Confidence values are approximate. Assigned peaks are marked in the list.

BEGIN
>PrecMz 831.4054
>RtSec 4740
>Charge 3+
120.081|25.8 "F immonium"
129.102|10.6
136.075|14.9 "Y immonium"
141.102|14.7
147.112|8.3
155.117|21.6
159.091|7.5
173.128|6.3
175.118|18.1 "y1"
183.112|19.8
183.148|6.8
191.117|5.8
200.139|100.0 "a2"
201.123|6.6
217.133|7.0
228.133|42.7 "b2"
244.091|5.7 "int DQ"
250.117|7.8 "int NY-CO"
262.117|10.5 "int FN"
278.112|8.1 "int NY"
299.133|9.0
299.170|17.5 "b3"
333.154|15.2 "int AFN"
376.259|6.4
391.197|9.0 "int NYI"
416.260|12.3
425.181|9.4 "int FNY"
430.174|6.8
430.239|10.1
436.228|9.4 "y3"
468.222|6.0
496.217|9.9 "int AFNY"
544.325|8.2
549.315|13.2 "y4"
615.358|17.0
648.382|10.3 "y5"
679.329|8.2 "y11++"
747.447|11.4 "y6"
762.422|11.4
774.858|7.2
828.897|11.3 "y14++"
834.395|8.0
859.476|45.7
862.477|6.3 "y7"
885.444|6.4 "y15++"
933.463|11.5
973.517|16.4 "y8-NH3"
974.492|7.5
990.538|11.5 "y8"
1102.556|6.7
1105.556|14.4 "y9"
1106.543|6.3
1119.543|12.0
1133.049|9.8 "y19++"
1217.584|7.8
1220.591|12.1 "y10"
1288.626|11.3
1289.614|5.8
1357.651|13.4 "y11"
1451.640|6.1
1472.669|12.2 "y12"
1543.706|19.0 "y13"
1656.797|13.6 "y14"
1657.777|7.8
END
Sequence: NIAFNYILADHDDQDVVLFNR, probability 0.99
Mods: none | Calculated monoisotopic mass: 2491.2132 Da | Precursor error: -7.5 ppm | Share of listed intensity explained: 59% | Bond coverage: 16 of 20 | Source protein: Ubiquitin carboxyl-terminal hydrolase 34 (Usp34, Q6ZQ93) | Position in protein: 2865-2885 | Taxon: Mus musculus | Measured neutral mass: 2491.194 Da | Residues whose order the peaks leave open: N1-I2, F4-Y6, F19-N20

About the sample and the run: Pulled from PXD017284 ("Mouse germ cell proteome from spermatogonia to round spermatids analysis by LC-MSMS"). The sample comes from Mus musculus. The enzyme used for digestion was trypsin. For these measurements the instrument was Q Exactive HF and fragmentation was done by HCD.